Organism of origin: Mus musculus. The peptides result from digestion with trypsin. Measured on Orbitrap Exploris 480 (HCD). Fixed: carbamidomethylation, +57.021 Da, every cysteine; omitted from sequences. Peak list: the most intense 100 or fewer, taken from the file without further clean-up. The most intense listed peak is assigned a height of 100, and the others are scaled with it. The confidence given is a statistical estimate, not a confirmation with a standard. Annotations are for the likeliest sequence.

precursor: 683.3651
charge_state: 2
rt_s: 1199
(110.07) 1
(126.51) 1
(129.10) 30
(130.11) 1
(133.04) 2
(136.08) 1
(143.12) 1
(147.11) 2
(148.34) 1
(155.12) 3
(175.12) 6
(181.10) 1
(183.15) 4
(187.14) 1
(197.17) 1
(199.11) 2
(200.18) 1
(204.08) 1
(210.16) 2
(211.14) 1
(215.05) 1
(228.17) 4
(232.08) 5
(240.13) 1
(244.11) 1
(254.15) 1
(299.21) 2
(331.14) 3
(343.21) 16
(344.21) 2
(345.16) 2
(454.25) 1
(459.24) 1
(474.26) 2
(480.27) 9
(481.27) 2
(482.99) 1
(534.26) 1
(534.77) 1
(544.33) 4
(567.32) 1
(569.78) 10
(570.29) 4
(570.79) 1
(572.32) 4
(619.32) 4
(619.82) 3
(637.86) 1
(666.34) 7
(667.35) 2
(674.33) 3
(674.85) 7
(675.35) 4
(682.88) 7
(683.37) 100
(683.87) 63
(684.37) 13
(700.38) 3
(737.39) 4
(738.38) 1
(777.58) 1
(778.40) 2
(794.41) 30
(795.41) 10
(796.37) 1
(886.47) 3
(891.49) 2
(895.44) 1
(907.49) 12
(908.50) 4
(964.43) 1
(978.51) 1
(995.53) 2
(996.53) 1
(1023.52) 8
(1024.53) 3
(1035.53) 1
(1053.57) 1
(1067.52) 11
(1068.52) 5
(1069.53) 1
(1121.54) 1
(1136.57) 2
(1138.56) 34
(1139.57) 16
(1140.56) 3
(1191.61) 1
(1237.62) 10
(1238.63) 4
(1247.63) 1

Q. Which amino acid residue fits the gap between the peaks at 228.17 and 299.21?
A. For a gap of 71.04, the match is alanine (A), with residue mass 71.04.

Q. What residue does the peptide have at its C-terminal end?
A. Residue: arginine (R).

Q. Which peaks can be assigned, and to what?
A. immonium H 110.07, immonium C(cam) 133.04, y1 175.12, a2 200.18, internal AC-CO 204.08, b2-H2O 210.16, b2-NH3 211.14, b2 228.17, internal AC 232.08, b3 299.21, internal VAC 331.14, y3 343.21, y3 isotope 344.21, internal ACI 345.16, y8++ 454.25, b4 459.24, y4 480.27, y4 isotope 481.27, y9++ 534.26, y9++ isotope 534.77, a5 544.33, y10++ 569.78, y10++ isotope 570.29, y10++ 2nd isotope 570.79, b5 572.32, y11++ 619.32, y11++ isotope 619.82, y5 666.34, y5 isotope 667.35, prec-NH3++ 674.85, prec-NH3++ isotope 675.35, prec++ 683.37, prec++ isotope 683.87, prec++ 2nd isotope 684.37, b7 700.38, y6 737.39, y6 isotope 738.38, y7 794.41, y7 isotope 795.41, b8 886.47, y8 907.49, y8 isotope 908.50, a9 995.53, a9 isotope 996.53, b9 1023.52, b9 isotope 1024.53, y9 1067.52, y10-NH3 1121.54, y10 1138.56, y10 isotope 1139.57, y10 2nd isotope 1140.56, b11 1191.61, y11 1237.62, y11 isotope 1238.63

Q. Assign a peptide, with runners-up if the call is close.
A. KVACIGAWHPAR
Confidence: confident

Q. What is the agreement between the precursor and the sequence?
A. The expected m/z is 683.3641, making the error +1.5 ppm.

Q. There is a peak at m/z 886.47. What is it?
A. Peak m/z 886.47 -> b8: the first 8 residues (KVACIGAW), charge 1+.

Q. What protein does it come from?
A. Large ribosomal subunit protein uL3-like (Rpl3l, E9PWZ3), residues 250 to 261 (not unique: other genes encoding it, 1).